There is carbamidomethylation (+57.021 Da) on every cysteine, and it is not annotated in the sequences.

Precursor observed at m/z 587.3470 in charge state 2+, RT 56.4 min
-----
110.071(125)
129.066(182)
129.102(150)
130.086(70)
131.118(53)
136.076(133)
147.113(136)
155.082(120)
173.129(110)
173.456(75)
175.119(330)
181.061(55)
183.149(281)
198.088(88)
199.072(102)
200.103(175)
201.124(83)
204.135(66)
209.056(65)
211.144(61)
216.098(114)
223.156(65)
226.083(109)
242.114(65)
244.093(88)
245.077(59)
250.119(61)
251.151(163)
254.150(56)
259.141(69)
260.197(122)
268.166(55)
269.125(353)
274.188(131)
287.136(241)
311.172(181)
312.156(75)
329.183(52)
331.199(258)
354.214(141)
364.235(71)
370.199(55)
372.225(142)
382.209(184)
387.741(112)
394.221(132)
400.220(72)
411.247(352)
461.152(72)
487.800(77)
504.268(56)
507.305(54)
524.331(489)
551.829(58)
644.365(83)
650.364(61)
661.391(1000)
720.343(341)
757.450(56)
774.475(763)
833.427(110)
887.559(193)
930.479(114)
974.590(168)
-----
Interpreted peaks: y1 (175.119), y2 (274.188), y3 (411.247), y4 (524.331), y5 (661.391), y5^2 (331.199), y6 (774.475), y6^2 (387.741), y7 (887.559), y8 (974.590), y8^2 (487.800), y10^2 (551.829), b2 (129.066), b3 (200.103), b4 (287.136), b5 (400.220), b7 (650.364), y3-NH3 (394.221), y4-NH3 (507.305), y5-NH3 (644.365), y6-NH3 (757.450), b4-H2O (269.125), b5-H2O (382.209), a4 (259.141), a5 (372.225), SI-CO internal (173.129), GAS-H2O internal (198.088), SI internal (201.124), GAS internal (216.098), IH-CO internal (223.156), IH internal (251.151), GASI internal (329.183), IIH internal (364.235), immonium H (110.071)
Match: AGASIIHLHVR
Assignment confidence: confident, 99%
Modified residues: none
Calculated monoisotopic mass: 1172.6778 Da
Matched intensity: 68%
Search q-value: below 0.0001
Protein match: 3-keto-5-aminohexanoate cleavage enzyme (kce, Q8RHX2)
Residues: 41-51
Taxon: Fusobacterium nucleatum
Neutral mass: 1172.679 Da

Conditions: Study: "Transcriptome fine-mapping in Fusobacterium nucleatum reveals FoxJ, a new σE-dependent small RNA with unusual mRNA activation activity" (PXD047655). The sample analysed here came from Fusobacterium nucleatum subsp. nucleatum ATCC 23726. Sample details: strain: ATCC 23726; material: cells; genome: NZ_CP028109.1. The digesting enzyme was trypsin. Fragmentation: HCD; instrument: Orbitrap Fusion.